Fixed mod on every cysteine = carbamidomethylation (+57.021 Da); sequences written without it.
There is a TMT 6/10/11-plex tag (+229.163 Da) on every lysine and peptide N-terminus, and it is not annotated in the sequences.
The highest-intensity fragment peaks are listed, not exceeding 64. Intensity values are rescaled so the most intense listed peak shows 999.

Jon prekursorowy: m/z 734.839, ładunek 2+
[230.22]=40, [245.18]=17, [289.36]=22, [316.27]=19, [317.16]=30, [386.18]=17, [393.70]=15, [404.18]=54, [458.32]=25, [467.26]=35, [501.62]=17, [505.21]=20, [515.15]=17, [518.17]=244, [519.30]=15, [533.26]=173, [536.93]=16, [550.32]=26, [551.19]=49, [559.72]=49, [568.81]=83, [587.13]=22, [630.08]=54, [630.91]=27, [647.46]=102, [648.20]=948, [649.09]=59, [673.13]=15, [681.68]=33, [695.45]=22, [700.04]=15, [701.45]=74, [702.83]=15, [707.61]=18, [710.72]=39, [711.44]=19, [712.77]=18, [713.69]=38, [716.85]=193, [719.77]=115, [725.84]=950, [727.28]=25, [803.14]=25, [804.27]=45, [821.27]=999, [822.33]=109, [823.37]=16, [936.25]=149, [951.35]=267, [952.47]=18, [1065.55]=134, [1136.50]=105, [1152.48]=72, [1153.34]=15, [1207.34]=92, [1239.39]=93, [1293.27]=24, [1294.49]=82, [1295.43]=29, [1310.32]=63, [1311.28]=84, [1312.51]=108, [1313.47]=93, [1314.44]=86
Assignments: 317.16: b1 | 518.17: y5 | 519.30: y5+i | 533.26: b3 | 647.46: y6 | 648.20: b4 | 649.09: b4+i | 725.84: p-H2O(2+) | 821.27: y8 | 936.25: y9 | 951.35: b7 | 952.47: b7+i | 1065.55: b8 or y10 | 1136.50: b9 | 1152.48: y11 | 1153.34: y11+i | 1207.34: b10 | 1294.49: b11 | 1295.43: b11+i
Potential peptides:
#1 SSEDSSENAASR - 0.99
Modifications: only the fixed ones
Protein: Nuclear receptor corepressor 1 (Ncor1, Q60974)
Position in protein: 748-759

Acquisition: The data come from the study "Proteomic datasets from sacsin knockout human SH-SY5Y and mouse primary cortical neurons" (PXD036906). Taxonomy: Mus musculus. Proteolytic enzyme: trypsin. Frag. method: CID. The fragment scans are low resolution (about ±0.5 m/z).